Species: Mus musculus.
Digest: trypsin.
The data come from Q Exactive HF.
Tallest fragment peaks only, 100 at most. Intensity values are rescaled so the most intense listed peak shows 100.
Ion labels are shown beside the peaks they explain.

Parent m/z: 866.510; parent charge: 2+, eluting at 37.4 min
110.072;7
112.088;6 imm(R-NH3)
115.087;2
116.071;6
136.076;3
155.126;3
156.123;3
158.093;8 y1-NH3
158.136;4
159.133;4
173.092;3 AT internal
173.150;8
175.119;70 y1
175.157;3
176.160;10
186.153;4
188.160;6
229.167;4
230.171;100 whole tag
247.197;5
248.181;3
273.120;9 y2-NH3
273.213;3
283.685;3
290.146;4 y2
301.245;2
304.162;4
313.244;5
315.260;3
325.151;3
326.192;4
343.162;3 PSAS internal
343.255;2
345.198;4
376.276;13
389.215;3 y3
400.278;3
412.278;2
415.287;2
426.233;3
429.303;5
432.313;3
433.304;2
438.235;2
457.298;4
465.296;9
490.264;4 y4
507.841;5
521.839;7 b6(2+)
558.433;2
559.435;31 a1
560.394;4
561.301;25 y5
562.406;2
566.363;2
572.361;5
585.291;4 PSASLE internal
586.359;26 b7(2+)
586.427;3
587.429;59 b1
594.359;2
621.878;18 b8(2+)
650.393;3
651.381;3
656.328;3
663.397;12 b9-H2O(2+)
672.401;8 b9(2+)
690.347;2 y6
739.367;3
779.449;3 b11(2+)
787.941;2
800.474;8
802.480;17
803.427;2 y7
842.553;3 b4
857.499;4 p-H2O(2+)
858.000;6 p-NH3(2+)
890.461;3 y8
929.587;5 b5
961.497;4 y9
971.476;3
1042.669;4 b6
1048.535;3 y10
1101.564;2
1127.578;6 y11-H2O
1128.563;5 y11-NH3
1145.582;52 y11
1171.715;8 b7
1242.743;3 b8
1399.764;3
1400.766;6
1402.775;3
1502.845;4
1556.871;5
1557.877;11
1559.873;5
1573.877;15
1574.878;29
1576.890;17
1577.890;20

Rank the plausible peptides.
1. (tmt)-K(tmt)PSASLEATVDR - 99%

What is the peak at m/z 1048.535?
The signal at m/z 1048.535 corresponds to y10, namely the last 10 residues (SASLEATVDR), charge 1+.

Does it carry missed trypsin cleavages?
Count: 0.